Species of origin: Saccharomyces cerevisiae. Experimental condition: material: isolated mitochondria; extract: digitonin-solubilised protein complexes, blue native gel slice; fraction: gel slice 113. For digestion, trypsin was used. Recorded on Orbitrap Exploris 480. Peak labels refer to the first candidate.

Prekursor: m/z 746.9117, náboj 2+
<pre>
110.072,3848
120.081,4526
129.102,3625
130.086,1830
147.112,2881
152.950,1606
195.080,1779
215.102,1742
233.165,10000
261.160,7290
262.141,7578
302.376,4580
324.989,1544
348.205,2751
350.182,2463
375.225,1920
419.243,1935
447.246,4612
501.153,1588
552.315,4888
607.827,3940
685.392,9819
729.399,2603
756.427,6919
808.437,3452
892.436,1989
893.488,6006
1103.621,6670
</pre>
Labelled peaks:
  147.112 y1 +K
  262.141 y2 +D
  375.225 y3 +I
  685.392 y6 +PNV
  756.427 y7 +A
  893.488 y8 +H
  447.246 y8(2+)
  1103.621 y10 +PL
  552.315 y10(2+)
  261.160 b2 +IF
  808.437 b7
  129.102 y1-18
  130.086 y1-17
  607.827 b11-17(2+)
  233.165 a2
  348.205 internal-PLH
  419.243 internal-PLHA
  110.072 immonium H
  120.081 immonium F
Sequence: IFEPLHAPNVIDK
Certainty: almost certain
Modifications: none; Theoretical neutral mass: 1491.8086 Da; Explained intensity: 83%; Cleavages seen: 8 of 12; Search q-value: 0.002; Protein match: L-lactate dehydrogenase (cytochrome) (CYB2, P00175); Taxon: Saccharomyces cerevisiae; Observed mass: 1491.809 Da